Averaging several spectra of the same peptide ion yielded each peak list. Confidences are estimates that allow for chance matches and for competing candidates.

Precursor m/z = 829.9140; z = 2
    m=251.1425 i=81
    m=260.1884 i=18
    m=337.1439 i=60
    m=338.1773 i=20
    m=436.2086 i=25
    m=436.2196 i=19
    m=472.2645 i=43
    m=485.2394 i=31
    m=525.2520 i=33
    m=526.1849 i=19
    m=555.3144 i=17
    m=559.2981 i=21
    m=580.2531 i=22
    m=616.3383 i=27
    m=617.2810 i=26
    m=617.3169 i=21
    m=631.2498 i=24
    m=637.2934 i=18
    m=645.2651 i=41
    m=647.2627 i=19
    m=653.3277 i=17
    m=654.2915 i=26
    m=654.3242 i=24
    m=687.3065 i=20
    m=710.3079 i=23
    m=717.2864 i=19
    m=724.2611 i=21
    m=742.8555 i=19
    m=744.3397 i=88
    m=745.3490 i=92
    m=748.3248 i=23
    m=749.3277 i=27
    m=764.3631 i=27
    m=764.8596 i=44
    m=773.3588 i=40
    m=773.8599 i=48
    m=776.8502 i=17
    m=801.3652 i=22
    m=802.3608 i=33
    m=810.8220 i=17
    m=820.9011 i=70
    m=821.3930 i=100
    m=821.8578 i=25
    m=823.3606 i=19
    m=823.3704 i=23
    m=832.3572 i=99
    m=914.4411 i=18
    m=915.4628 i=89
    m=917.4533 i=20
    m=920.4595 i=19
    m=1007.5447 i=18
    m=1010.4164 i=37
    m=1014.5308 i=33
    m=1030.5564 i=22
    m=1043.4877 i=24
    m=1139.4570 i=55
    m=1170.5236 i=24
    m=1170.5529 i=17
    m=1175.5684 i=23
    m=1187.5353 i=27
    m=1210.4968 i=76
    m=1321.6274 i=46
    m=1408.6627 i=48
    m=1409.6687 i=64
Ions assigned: b(2) (251.1425), y(2) (260.1884), b(3) (338.1773), y(4) (472.2645), b(4) (485.2394), y(5) (559.2981), y(6) (616.3383), a(5) (617.2810), b(5) (645.2651), b(6) (744.3397), y(7) (745.3490), y(14)-H2O++ (764.3631), y(14)-NH3++ (764.8596), y(14)++ (773.3588), y(14)++ isotope (773.8599), b(7) (801.3652), prec-H2O++ (820.9011), prec-NH3++ (821.3930), b(8) (914.4411), y(9) (915.4628), y(10) (1014.5308), b(9) (1043.4877), b(11) (1187.5353), y(12) (1321.6274), y(13) (1408.6627), y(13) isotope (1409.6687)
Candidate peptides:
  LHSFC(cam)VGLEGSPDLK (99%)
Mods: carbamidomethylation on C5 | Molecular formula: C73H115N19O23S | Explained intensity: 53%

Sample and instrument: The material is from Zea mays. Fragmentation = CID.